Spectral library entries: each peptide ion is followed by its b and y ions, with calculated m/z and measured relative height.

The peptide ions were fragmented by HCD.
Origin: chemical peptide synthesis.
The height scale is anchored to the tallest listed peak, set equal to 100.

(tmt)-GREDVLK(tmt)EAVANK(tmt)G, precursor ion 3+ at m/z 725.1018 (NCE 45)
687.362 | 100.0 [b4]
618.377 | 60.0 [y4]
693.411 | 60.0 [b8(2+)]
547.340 | 38.0 [y3]
728.930 | 38.0 [b9(2+)]
344.185 | 34.0 [b4(2+)]
443.293 | 33.0 [b2]
433.297 | 31.0 [y2]
628.890 | 26.0 [b7(2+)]
717.446 | 26.0 [y5]
788.483 | 26.0 [y6]
778.464 | 22.0 [b10(2+)]
917.525 | 22.0 [y7]
572.335 | 21.0 [b3]
899.515 | 18.0 [b6]
694.437 | 17.0 [y9(2+)]
871.004 | 17.0 [b12(2+)]
743.971 | 11.0 [y10(2+)]
287.192 | 10.0 [b1]

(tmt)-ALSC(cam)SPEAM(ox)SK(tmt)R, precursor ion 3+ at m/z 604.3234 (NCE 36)
748.386 | 100.0 [b5]
175.119 | 75.0 [y1]
974.481 | 64.0 [b7]
301.207 | 48.0 [b1]
419.244 | 43.0 [y5(2+)]
661.354 | 37.0 [b4]
414.291 | 35.0 [b2]
501.323 | 26.0 [b3]
266.692 | 25.0 [y2(2+)]
310.208 | 24.0 [y3(2+)]
818.926 | 17.0 [b11(2+)]
699.339 | 15.0 [y10(2+)]
755.881 | 14.0 [y11(2+)]
1045.519 | 13.0 [b8]
532.292 | 11.0 [y7(2+)]
837.481 | 10.0 [y5]
1063.577 | 8.0 [y7]
655.823 | 7.0 [y9(2+)]
575.808 | 5.0 [y8(2+)]

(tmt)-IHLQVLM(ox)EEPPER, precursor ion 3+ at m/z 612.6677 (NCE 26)
361.232 | 100.0 [b4(2+)]
410.766 | 87.0 [b5(2+)]
498.267 | 70.0 [y4]
903.388 | 32.0 [y7]
756.352 | 30.0 [y6]
467.308 | 27.0 [b6(2+)]
540.826 | 25.0 [b7(2+)]
593.397 | 21.0 [b3]
669.868 | 21.0 [b9(2+)]
480.313 | 20.0 [b2]
1016.472 | 19.0 [y8]
605.347 | 17.0 [b8(2+)]
627.310 | 17.0 [y5]
721.456 | 17.0 [b4]
820.524 | 17.0 [b5]
508.740 | 10.0 [y8(2+)]
249.637 | 9.0 [y4(2+)]
452.197 | 8.0 [y7(2+)]
933.608 | 8.0 [b6]
1115.540 | 8.0 [y9]
175.119 | 6.0 [y1]
401.214 | 6.0 [y3]
297.202 | 5.0 [b3(2+)]
343.254 | 3.0 [b1]
240.660 | 2.0 [b2(2+)]
558.274 | 2.0 [y9(2+)]
718.394 | 2.0 [b10(2+)]
1338.729 | 2.0 [b9]
622.303 | 1.0 [y10(2+)]
1243.599 | 1.0 [y10]

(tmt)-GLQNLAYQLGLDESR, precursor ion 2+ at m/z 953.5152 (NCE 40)
642.377 | 100.0 [b4]
391.194 | 79.0 [y3]
287.192 | 69.0 [b1]
262.151 | 66.0 [y2]
826.498 | 63.0 [b6]
175.119 | 56.0 [y1]
400.276 | 48.0 [b2]
755.461 | 48.0 [b5]
528.334 | 46.0 [b3]
989.562 | 22.0 [b7]
1151.569 | 20.0 [y10]
676.326 | 18.0 [y6]
789.410 | 14.0 [y7]
1117.620 | 13.0 [b8]
1080.532 | 12.0 [y9]
506.221 | 10.0 [y4]
917.469 | 9.0 [y8]
1264.653 | 7.0 [y11]
1378.696 | 6.0 [y12]
619.305 | 4.0 [y5]
1506.755 | 4.0 [y13]
1230.704 | 3.0 [b9]
1287.726 | 3.0 [b10]
1619.839 | 2.0 [y14]

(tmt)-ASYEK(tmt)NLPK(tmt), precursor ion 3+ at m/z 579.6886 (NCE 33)
473.328 | 100.0 [y2]
632.869 | 83.3 [b7(2+)]
576.327 | 50.0 [b6(2+)]
529.360 | 33.3 [y5(2+)]
718.929 | 33.3 [y8(2+)]
519.305 | 16.7 [b5(2+)]

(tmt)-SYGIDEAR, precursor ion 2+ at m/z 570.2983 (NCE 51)
175.119 | 100.0 [y1]
246.156 | 82.0 [y2]
537.287 | 71.0 [b3]
317.202 | 40.0 [b1]
375.199 | 37.0 [y3]
765.398 | 31.0 [b5]
480.266 | 26.0 [b2]
650.371 | 11.0 [b4]
490.226 | 4.0 [y4]
660.331 | 4.0 [y6]
823.394 | 2.0 [y7]
894.441 | 1.0 [b6]

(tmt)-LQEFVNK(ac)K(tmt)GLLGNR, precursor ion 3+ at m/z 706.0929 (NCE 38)
343.254 | 100.0 [b1]
887.512 | 90.0 [y13(2+)]
971.580 | 88.0 [b13(2+)]
600.355 | 70.0 [b3]
175.119 | 67.0 [y1]
772.964 | 61.0 [b9(2+)]
829.506 | 59.0 [b10(2+)]
629.373 | 53.0 [y6]
758.962 | 53.0 [y11(2+)]
747.424 | 52.0 [b4]
744.453 | 48.0 [b8(2+)]
471.313 | 39.0 [b2]
635.893 | 37.0 [y9(2+)]
823.483 | 35.0 [y12(2+)]
886.048 | 35.0 [b11(2+)]
346.183 | 34.0 [y3]
846.492 | 30.0 [b5]
578.872 | 29.0 [y8(2+)]
685.427 | 29.0 [y10(2+)]
459.267 | 26.0 [y4]
572.352 | 25.0 [y5]
493.819 | 19.0 [y7(2+)]
960.535 | 15.0 [b6]
1270.779 | 14.0 [y9]
914.558 | 12.0 [b12(2+)]
986.631 | 12.0 [y7]
289.162 | 8.0 [y2]
1130.641 | 8.0 [b7]
565.824 | 6.0 [b7(2+)]
1156.736 | 6.0 [y8]
1516.916 | 6.0 [y11]
1369.848 | 5.0 [y10]

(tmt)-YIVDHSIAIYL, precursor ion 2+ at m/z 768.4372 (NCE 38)
472.756 | 100.0 [b6(2+)]
429.240 | 46.0 [b5(2+)]
564.816 | 41.0 [b8(2+)]
720.413 | 36.0 [b4]
529.298 | 16.0 [b7(2+)]
295.165 | 5.0 [y2]
857.472 | 5.0 [b5]
605.386 | 4.0 [b3]
393.234 | 3.0 [b1]
944.504 | 3.0 [b6]
1128.625 | 2.0 [b8]
1057.588 | 1.0 [b7]

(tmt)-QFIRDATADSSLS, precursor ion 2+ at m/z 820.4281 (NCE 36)
624.333 | 100.0 [b9(2+)]
711.365 | 42.0 [b11(2+)]
667.849 | 21.0 [b10(2+)]
767.907 | 14.0 [b12(2+)]
358.229 | 11.0 [b1]
566.819 | 7.0 [b8(2+)]
219.134 | 6.0 [y2]
505.297 | 6.0 [b2]
618.381 | 6.0 [b3]
531.301 | 5.0 [b7(2+)]
1247.658 | 5.0 [b9]
889.509 | 4.0 [b5]
1282.627 | 3.0 [y12]
1421.722 | 3.0 [b11]
480.777 | 2.0 [b6(2+)]
774.482 | 1.0 [b4]
1132.631 | 1.0 [b8]
1135.559 | 1.0 [y11]
1334.690 | 1.0 [b10]

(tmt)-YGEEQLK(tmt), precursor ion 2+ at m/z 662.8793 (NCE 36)
376.276 | 100.0 [y1]
932.525 | 82.0 [y6]
836.399 | 69.0 [b5]
393.234 | 61.0 [b1]
579.298 | 57.0 [b3]
708.340 | 57.0 [b4]
617.418 | 49.0 [y3]
489.360 | 43.0 [y2]
746.461 | 42.0 [y4]
949.483 | 41.0 [b6]
450.255 | 20.0 [b2]
875.504 | 13.0 [y5]

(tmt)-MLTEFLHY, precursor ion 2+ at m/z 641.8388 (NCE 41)
704.385 | 100.0 [b4]
851.453 | 58.0 [b5]
575.342 | 24.0 [b3]
319.140 | 22.0 [y2]
474.295 | 20.0 [b2]
361.211 | 19.0 [b1]
964.538 | 9.0 [b6]
182.081 | 2.0 [y1]

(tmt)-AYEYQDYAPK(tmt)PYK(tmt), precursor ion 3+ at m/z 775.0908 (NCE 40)
636.392 | 100.0 [y3]
999.462 | 78.0 [b6]
593.313 | 58.0 [b3]
545.855 | 42.0 [y5(2+)]
301.207 | 35.0 [b1]
376.276 | 30.0 [y1]
464.271 | 23.0 [b2]
756.377 | 23.0 [b4]
1090.703 | 20.0 [y5]
1162.525 | 20.0 [b7]
1233.562 | 18.0 [b8]
884.435 | 13.0 [b5]
662.905 | 11.0 [y7(2+)]
539.339 | 10.0 [y2]
581.373 | 10.0 [y6(2+)]
993.650 | 6.0 [y4]
844.440 | 5.0 [b10(2+)]
1161.740 | 4.0 [y6]
497.328 | 3.0 [y4(2+)]
720.419 | 2.0 [y8(2+)]
865.980 | 2.0 [y10(2+)]
1439.830 | 2.0 [y8]
784.448 | 1.0 [y9(2+)]
1324.803 | 1.0 [y7]
1330.615 | 1.0 [b9]

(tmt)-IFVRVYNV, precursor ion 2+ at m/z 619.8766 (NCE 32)
896.499 | 100.0 [y7]
343.254 | 84.4 [b1]
561.337 | 75.0 [b7(2+)]
490.323 | 59.4 [b2]
373.250 | 47.9 [b4(2+)]
232.129 | 41.7 [y2]
589.391 | 29.2 [b3]
504.316 | 27.1 [b6(2+)]
422.784 | 20.8 [b5(2+)]
749.430 | 17.7 [y6]
650.362 | 10.4 [y5]
395.193 | 9.4 [y3]
118.086 | 5.2 [y1]